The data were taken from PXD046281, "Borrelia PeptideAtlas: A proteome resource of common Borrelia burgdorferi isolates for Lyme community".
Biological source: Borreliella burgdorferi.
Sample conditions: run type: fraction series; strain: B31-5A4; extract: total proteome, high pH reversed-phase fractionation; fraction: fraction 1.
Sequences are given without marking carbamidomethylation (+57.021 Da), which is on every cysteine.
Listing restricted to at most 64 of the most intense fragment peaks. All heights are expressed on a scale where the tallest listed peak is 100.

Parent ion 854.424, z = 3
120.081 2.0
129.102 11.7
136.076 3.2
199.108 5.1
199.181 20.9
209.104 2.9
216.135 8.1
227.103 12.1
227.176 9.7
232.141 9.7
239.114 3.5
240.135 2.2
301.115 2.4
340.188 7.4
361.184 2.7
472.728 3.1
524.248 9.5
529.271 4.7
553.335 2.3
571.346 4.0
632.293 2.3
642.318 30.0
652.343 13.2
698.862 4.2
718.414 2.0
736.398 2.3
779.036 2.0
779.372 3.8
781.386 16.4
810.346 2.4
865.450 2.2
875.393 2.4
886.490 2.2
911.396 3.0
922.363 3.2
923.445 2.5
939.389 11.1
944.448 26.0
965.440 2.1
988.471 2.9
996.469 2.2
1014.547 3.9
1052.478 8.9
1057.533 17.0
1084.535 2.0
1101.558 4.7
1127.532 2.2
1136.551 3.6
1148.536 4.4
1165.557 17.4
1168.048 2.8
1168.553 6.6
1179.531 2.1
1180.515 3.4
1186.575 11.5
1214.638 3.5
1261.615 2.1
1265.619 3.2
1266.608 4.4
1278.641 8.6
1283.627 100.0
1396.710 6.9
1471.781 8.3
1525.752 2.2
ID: LISKEFM[Oxidation]NGEIPELYEKYEGR
Reliability: 99%
Formula: C115H177N27O37S
Backbone bonds with an ion: 15 of 20
Measured neutral mass: 2560.250 Da
Explained peaks: 232.141: y2 +GR; 361.184: y3 +E; 524.248: y4 +Y; 652.343: y5 +K; 781.386: y6 +E; 944.448: y7 +Y; 472.728: y7++; 1057.533: y8 +L; 529.271: y8++; 1186.575: y9 +E; 1283.627: y10 +P; 642.318: y10++; 1396.710: y11 +I; 698.862: y11++; 1525.752: y12 +E; 1168.048: y19++; 779.036: y19+++; 227.176: b2 +LI; 571.346: b5 +SKE; 718.414: b6 +F; 865.450: b7 +M[Oxidation]; 1165.557: b10 +NGE; 1278.641: b11 +I; 1265.619: y10-H2O; 1266.608: y10-NH3; 553.335: b5-H2O; 1101.558: b10-CH4SO; 1148.536: b10-NH3; 1214.638: b11-CH4SO; 1261.615: b11-NH3; 199.181: a2; 199.108: int(PE-CO); 216.135: int(SK); 227.103: int(PE); 301.115: int(NGE); 340.188: int(EIP); 632.293: int(PELYE); 120.081: Imm-F; 136.076: Imm-Y; 779.372: y19+++ isotope; 1168.553: y19++ isotope